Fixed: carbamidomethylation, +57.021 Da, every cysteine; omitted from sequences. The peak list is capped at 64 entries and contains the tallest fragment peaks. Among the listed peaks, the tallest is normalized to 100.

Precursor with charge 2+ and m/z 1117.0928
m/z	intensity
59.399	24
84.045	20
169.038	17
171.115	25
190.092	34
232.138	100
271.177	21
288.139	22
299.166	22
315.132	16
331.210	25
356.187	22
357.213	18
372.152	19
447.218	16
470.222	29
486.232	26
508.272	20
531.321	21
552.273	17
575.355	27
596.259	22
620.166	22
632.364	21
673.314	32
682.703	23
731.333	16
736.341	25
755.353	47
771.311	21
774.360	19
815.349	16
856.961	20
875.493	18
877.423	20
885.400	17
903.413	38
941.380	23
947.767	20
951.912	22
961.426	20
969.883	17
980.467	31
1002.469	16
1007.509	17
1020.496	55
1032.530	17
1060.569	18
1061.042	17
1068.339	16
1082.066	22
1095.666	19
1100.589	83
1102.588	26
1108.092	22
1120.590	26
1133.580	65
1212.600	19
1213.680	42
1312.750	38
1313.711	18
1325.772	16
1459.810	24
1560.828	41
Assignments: immonium E-H2O 84.045 | b2 171.115 | y2 232.138 | a3 271.177 | b3 299.166 | y3 331.210 | b4 356.187 | internal-SLVG 357.213 | internal-GQGE 372.152 | y5 531.321 | y6 632.364 | b7 673.314 | b8 774.360 | b9-H2O 903.413 | b10-H2O 1002.469 | b10 1020.496 | y10 1100.589 | prec-H2O++ 1108.092 | b11 1133.580 | y11 1213.680 | y12 1312.750 | y13 1459.810
Call: IGQGESTTFVLPQ[Deamidated]ELTSLVGR
Confidence: high, 85%
Competing matches: -
PTMs: deamidation on Q13
Chemical formula: C98H161N25O34
Mass error: +3.3 ppm
Bonds covered: 12 of 20
Protein: Phosphoesterase (hflC, I3R2N0)
Position in protein: 267-287
Species: Haloferax mediterranei
Observed mass: 2232.171 Da
Order taken from the database: I1-G2, E5-T7, P12-L15, S17-L18, G20-R21

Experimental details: Sample species: Haloferax mediterranei ATCC 33500. Recorded for this sample: strain: R-4 (ATCC 33500); material: membrane fraction (detergent micelles); genotype: wild type; treatment: anaerobic with 50 mM nitrate (denitrifying); time: 6 days anaerobic incubation; medium: 20% salt water with 0.5% yeast extract; extract: Triton X-100 solubilised membrane proteins; method: reversed-phase peptide LC, positive ESI QTOF, Auto MS/MS. Digestion: trypsin. The peptide ions were fragmented by CID.